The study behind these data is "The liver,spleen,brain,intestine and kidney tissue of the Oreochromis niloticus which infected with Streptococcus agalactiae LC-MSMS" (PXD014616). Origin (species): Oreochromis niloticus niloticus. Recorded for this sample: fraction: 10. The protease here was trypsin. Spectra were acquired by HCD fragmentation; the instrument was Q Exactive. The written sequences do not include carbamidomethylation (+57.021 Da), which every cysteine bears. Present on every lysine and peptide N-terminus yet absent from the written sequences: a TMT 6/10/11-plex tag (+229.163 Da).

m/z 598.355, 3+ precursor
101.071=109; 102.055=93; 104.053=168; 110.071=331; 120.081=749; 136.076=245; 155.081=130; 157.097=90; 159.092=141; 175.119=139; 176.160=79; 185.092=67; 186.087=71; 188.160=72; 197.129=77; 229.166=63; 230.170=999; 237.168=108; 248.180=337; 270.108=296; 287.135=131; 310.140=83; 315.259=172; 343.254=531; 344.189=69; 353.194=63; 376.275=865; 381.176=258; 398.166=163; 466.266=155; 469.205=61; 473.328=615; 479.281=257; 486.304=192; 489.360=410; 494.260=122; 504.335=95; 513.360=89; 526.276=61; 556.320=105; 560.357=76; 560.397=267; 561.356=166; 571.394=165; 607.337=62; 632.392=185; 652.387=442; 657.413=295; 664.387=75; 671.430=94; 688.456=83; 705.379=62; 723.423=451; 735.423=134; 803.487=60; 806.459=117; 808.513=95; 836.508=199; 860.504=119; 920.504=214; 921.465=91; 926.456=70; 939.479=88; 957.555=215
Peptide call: LPPDAIPGDQALK (very high)
Modifications: only the fixed ones; Theoretical neutral mass: 1792.0500 Da; Bonds covered: 10 of 12; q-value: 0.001; Stretches of unproven order: P2-D4
Annotated peaks: 376.275 = y(1) +K | 489.360 = y(2) +L | 560.397 = y(3) +A | 688.456 = y(4) +Q | 803.487 = y(5) +D | 860.504 = y(6) +G | 957.555 = y(7) +P | 479.281 = y(7)^2 | 343.254 = b(1) +L | 652.387 = b(4) +PPD | 723.423 = b(5) +A | 836.508 = b(6) +I | 671.430 = y(4)-NH3 | 315.259 = a(1) | 808.513 = a(6) | 270.108 = int(PGD) | 310.140 = int(PPD) | 381.176 = int(PPDA) | 398.166 = int(PGDQ) | 469.205 = int(PGDQA) | 494.260 = int(PPDAI) | 101.071 = immonium Q | 230.170 = whole tag